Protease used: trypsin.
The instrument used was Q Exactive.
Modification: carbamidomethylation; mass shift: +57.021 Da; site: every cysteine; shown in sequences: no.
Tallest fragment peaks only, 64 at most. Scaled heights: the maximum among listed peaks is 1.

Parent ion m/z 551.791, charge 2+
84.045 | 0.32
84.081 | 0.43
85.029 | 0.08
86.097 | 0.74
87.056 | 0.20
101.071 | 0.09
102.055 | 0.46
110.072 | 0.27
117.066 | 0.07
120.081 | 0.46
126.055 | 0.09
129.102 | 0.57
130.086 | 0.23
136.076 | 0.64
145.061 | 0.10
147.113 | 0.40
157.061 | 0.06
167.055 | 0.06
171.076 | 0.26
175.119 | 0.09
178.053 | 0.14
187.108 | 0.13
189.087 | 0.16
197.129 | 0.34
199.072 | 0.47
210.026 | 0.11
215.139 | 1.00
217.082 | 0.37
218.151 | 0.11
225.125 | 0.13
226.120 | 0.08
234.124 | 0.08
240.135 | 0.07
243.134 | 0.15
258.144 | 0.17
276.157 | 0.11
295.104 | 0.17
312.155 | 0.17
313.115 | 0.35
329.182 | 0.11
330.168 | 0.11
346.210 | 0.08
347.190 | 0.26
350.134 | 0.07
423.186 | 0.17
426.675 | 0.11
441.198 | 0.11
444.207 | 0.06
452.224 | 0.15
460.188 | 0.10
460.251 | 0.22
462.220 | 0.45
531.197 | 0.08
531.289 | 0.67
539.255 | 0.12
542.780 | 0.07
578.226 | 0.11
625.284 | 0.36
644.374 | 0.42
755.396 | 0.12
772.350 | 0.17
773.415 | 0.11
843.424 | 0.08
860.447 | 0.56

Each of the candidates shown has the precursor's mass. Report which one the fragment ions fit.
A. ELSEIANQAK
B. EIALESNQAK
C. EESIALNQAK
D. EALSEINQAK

Option A, ELSEIANQAK.

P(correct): 99%
Annotation: 84.045 (imm E-H2O), 84.081 (imm K-NH3), 86.097 (imm L/I), 87.056 (imm N), 101.071 (imm Q), 102.055 (a(1)), 129.102 (y(1)-H2O), 130.086 (y(1)-NH3), 147.113 (y(1)), 215.139 (a(2)), 218.151 (y(2)), 225.125 (b(2)-H2O), 243.134 (b(2)), 312.155 (b(3)-H2O), 329.182 (y(3)-NH3), 330.168 (b(3)), 346.210 (y(3)), 441.198 (b(4)-H2O), 460.251 (y(4)), 531.289 (y(5)), 542.780 (precursor-H2O++), 644.374 (y(6)), 773.415 (y(7)), 843.424 (y(8)-NH3), 860.447 (y(8))
Looks chimeric with: ESNFYDAEK (2+, m/z 551.74): 217.082 (b(2)), 276.157 (y(2)), 347.190 (y(3)), 462.220 (y(4)), 625.284 (y(5)), 772.350 (y(6))